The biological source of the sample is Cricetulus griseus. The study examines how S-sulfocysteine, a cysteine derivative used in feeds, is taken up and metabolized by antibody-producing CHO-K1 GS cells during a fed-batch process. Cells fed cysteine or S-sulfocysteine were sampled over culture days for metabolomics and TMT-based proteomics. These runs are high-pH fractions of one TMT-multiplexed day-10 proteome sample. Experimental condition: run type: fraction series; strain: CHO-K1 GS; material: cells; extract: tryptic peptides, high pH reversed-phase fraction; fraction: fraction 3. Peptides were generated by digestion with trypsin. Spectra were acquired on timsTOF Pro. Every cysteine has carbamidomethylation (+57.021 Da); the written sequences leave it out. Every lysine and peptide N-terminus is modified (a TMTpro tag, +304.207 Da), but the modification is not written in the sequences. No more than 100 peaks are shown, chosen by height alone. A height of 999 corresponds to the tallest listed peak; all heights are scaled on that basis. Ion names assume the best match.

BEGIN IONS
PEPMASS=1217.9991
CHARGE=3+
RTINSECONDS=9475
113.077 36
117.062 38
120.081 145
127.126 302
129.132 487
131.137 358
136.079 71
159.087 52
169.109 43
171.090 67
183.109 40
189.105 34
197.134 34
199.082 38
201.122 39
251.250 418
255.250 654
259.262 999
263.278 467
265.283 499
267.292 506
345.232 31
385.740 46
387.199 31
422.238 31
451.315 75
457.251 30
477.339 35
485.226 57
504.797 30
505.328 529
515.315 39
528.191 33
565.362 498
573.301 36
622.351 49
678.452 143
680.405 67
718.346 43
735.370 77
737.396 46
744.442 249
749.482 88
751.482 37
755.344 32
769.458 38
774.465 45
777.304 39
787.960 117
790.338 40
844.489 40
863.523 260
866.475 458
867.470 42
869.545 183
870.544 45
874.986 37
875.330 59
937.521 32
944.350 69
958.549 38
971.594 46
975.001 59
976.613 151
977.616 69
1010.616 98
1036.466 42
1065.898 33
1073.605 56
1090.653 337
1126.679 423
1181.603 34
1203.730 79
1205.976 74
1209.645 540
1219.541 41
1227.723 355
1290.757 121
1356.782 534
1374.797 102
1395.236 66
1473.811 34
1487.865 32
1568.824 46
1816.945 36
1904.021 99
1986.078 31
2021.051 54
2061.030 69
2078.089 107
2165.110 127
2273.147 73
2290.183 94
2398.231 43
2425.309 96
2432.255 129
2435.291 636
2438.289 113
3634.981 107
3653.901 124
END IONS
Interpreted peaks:
  451.315 y1 +K
  565.362 y2 +N
  678.452 y3 +I
  749.482 y4 +A
  863.523 y5 +N
  976.613 y6 +L
  1090.653 y7 +N
  1203.730 y8 +I
  1290.757 y9 +S
  874.986 y13²⁺
  2021.051 y16 +GQS
  2078.089 y17 +G
  2165.110 y18 +S
  505.328 b2 +TV
  869.545 b6
  1126.679 b9 +TGV
  1227.723 b10 +T
  1374.797 b11 +F
  1487.865 b12 +L
  1904.021 b17
  1073.605 y7-NH3
  1473.811 y11-NH3
  866.475 y13-NH3²⁺
  2061.030 y17-NH3
  1356.782 b11-H2O
  2273.147 b20-H2O
  2432.255 b22-NH3
  477.339 a2
  201.122 int. VT
  120.081 imm F
  127.126 reporter
  129.132 reporter
  131.137 reporter
  870.544 b6 13C
  977.616 y6 13C
Suggested sequence: TVPPAVTGVTFLSGGQSEEEASINLNAINK (firm, 99%)
Modified residues: only the fixed ones
Elemental formula: C148[13C]14H265N37[15N]4O53
Monoisotopic mass: 3650.9653 Da
Explained intensity: 46%
Bonds covered: 18 of 29
Protein's organism: Cricetulus griseus
Precursor neutral mass: 3650.975 Da
Order not fixed by the main ion series: T1-V2, P3-V6, T7-V9, G15-S17, E18-A21